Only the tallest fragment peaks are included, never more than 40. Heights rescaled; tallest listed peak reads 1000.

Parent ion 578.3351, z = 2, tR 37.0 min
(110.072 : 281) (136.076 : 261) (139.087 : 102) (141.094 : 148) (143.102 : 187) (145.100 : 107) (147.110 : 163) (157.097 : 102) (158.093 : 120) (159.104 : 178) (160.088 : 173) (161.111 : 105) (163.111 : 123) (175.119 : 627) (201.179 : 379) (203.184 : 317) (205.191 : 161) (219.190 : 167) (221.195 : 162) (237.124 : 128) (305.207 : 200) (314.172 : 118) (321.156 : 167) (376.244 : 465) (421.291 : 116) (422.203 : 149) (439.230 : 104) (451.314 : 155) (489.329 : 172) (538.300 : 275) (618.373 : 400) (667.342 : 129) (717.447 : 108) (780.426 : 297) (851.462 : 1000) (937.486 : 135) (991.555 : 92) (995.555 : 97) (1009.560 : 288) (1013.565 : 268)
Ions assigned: 175.119 = y(1), 439.230 = y(3), 538.300 = y(4), 667.342 = y(5), 780.426 = y(6), 489.329 = b(2), 618.373 = b(3), 717.447 = b(4), 158.093 = y(1)-NH3, 321.156 = y(2)-NH3, 422.203 = y(3)-NH3, 136.076 = imm. Y
Top hit: (+304.21)-ALEVTYR
Assignment confidence: high, 99%
Precursor error: -4.0 ppm; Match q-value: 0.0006; Order not shown by the fragments: T5-Y6

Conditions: This sample is of Sus scrofa domesticus origin. The sample: run type: fraction series; strain: Duroc x Landrace x Large White crossbred; material: longissimus dorsi skeletal muscle; multiplexed diets: control (1.31% lysine), lysine deficiency (0.83% lysine), lysine rescue, pooled reference; fraction: 14. The protease here was trypsin. The spectra come from Orbitrap Fusion, and fragmentation was by HCD.